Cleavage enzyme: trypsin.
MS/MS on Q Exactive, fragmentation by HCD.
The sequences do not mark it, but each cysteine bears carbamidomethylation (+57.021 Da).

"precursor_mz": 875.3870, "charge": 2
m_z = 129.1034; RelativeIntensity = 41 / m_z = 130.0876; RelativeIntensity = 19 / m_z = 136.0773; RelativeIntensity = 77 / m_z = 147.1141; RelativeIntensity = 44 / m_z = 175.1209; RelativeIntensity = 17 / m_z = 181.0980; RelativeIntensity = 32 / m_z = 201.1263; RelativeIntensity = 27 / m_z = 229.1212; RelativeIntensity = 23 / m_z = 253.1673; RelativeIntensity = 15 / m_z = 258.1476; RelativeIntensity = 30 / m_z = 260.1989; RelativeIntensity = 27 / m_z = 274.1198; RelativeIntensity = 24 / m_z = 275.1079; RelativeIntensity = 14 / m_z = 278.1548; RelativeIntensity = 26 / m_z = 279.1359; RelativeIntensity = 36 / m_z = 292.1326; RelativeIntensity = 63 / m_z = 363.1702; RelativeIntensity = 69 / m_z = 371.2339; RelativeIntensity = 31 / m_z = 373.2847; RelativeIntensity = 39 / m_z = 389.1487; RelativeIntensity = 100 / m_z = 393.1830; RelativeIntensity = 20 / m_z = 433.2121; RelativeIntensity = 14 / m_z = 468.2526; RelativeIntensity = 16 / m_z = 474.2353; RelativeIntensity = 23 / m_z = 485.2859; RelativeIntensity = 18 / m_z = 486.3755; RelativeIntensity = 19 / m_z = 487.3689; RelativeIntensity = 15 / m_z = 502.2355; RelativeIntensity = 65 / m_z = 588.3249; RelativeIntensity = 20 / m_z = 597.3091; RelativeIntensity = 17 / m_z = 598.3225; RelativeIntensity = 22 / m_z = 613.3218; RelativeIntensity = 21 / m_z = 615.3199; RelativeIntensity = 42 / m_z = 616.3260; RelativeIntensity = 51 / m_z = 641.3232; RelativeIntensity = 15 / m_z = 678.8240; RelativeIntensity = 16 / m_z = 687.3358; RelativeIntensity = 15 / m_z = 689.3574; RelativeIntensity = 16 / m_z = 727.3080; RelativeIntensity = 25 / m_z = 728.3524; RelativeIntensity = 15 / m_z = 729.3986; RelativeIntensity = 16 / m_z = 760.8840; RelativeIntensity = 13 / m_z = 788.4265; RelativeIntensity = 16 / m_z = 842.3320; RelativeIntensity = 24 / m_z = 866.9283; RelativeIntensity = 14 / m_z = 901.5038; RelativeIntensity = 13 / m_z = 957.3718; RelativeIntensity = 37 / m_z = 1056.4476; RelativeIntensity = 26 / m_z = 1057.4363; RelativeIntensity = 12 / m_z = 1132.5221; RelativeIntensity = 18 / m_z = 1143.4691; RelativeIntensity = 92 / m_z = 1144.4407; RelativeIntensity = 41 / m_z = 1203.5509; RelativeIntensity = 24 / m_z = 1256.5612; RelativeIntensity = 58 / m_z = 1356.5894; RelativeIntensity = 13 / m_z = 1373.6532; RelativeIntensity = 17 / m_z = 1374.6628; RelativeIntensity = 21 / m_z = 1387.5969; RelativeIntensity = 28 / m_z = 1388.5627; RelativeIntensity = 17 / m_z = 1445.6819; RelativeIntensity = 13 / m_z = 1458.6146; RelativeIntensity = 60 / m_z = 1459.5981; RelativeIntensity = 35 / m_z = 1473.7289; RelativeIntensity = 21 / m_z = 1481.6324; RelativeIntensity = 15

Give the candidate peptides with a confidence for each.
1) YQAMLSVDDCFGMGR: 99%

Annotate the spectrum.
175.1209 -> y1 +R, 727.3080 -> y6, 842.3320 -> y7 +D, 957.3718 -> y8 +D, 1143.4691 -> y10 +SV, 1256.5612 -> y11 +L, 1387.5969 -> y12 +M, 292.1326 -> b2 +YQ, 363.1702 -> b3 +A, 274.1198 -> b2-H2O, 275.1079 -> b2-NH3, 136.0773 -> Y immonium

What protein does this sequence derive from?
Prolyl 4-hydroxylase subunit alpha-2 (P4HA2, O15460), residues 160 to 174.

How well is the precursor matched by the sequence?
That is an error of +15.7 ppm, since the calculated m/z is 875.3733.

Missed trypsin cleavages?
No.

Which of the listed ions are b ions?
b2 and b3.